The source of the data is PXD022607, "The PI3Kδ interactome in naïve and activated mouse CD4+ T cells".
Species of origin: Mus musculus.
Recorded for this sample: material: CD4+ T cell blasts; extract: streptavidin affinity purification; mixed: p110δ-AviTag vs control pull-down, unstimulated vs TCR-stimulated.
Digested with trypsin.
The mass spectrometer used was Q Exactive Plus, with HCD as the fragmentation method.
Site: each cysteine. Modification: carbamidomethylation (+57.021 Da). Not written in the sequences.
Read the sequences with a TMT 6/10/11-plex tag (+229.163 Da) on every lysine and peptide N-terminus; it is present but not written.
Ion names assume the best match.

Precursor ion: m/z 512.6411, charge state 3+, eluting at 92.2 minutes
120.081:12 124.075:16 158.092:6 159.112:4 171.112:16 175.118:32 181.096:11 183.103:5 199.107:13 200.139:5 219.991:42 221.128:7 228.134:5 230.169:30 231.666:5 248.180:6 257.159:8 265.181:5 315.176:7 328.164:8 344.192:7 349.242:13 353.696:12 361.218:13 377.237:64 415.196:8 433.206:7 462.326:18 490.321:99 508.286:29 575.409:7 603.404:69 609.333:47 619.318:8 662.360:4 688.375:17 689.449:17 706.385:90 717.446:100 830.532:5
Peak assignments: 120.08 = immonium F; 158.09 = y1-NH3; 171.11 = internal PT-CO; 175.12 = y1; 181.10 = internal PT-H2O; 199.11 = internal PT; 200.14 = internal LN-CO; 228.13 = internal LN; 230.17 = intact tag; 257.16 = y2-NH3; 344.19 = y3-NH3; 349.24 = a1; 353.70 = y6²⁺; 361.22 = y3; 377.24 = b1; 433.21 = internal PTFS; 462.33 = a2; 490.32 = b2; 508.29 = y4; 575.41 = a3; 603.40 = b3; 609.33 = y5; 688.38 = y6-H2O; 689.45 = a4; 706.39 = y6; 717.45 = b4; 830.53 = b5
Top candidate: FILNLPTFSVR (0.99)
Elemental formula: C71[13C]4H119N16[15N]O17 | Mass error: -3.9 ppm | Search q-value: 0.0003 | From protein: Proteasome subunit beta type-2 (Psmb2, Q9R1P3) | Protein positions: 171-181 | Species: Mus musculus | Precursor neutral mass: 1534.901 Da | Residues whose order the peaks leave open: S9-V10